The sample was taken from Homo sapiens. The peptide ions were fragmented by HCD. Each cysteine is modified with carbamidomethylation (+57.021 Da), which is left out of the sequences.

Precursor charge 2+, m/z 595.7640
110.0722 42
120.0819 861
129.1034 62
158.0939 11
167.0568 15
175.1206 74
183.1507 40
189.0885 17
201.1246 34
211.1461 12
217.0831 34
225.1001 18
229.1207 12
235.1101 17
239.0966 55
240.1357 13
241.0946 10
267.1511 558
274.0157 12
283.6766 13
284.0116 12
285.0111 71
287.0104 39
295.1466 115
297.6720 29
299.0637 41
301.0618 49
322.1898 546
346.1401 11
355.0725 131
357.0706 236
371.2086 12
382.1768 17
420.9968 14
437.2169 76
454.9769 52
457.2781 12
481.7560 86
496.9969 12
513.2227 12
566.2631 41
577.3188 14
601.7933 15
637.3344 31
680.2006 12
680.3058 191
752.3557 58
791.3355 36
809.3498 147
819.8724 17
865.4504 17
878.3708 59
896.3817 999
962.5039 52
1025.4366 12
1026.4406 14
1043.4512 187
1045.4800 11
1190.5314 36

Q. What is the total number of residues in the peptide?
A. 9 residues long.

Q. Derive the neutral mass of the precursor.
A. In daltons, 1189.513, from (m/z − 1.00728) × 2.

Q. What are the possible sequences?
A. FFSENEDFR, probability 0.99

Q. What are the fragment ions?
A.
175.12 → y1
322.19 → y2
437.22 → y3
566.26 → y4
680.31 → y5
809.35 → y6
896.38 → y7
1043.45 → y8
295.15 → b2
382.18 → b3
158.09 → y1-NH3
791.34 → y6-H2O
878.37 → y7-H2O
1025.44 → y8-H2O
513.22 → y8-H2O++
267.15 → a2
189.09 → int. SE-CO
217.08 → int. SE
235.11 → int. FS
120.08 → imm. F
1026.44 → y8-H2O isotope

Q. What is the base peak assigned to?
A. The peak at m/z 896.3817 belongs to y7, i.e. the last 7 residues (SENEDFR), charge 1+.

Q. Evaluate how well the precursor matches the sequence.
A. From the calculated m/z, 595.7593, an error of +7.9 ppm follows.